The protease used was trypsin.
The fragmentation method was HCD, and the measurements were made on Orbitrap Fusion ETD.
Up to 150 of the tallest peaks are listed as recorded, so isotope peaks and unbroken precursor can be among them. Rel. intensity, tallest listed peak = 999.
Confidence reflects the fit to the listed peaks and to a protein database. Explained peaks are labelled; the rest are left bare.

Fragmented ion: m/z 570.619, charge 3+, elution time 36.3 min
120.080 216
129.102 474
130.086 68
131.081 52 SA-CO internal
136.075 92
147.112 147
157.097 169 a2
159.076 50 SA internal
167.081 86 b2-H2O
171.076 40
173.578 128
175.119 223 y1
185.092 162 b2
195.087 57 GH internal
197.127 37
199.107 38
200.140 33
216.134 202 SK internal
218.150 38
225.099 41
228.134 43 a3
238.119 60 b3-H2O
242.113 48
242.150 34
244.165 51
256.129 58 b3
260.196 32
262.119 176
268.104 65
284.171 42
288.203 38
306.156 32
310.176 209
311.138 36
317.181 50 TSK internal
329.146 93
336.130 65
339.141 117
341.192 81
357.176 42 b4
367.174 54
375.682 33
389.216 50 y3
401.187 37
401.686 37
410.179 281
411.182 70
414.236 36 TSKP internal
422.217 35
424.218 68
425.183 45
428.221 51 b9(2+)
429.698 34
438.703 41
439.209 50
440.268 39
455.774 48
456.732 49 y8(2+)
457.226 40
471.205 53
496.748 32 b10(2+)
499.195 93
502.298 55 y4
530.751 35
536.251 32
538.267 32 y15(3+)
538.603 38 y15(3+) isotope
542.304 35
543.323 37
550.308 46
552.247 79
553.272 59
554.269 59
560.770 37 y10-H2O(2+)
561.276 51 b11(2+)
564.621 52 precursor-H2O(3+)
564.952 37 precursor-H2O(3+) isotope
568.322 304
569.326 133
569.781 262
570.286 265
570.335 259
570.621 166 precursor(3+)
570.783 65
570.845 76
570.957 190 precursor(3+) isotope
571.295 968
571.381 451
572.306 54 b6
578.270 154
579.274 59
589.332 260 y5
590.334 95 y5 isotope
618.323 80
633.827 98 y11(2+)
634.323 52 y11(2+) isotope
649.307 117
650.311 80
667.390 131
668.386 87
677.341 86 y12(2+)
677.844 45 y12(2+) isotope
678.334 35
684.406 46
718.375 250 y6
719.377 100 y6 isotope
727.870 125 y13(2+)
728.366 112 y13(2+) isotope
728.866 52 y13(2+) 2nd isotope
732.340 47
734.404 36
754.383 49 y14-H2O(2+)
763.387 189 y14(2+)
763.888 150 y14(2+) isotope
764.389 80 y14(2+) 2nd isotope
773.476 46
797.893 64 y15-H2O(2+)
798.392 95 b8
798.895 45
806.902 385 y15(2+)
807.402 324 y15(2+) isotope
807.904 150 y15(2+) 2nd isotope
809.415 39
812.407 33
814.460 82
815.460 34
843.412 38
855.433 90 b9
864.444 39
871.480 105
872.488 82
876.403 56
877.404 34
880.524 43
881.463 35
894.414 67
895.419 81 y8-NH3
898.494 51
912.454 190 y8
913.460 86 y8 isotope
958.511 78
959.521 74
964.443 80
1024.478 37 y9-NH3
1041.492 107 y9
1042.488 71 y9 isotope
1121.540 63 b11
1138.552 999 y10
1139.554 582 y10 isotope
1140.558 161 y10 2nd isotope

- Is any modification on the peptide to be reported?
  No modifications to list.

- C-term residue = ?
  That is arginine (R).

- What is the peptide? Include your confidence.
  PSATSKPEGHESLVDR
Reliability: 99%
Other contenders: none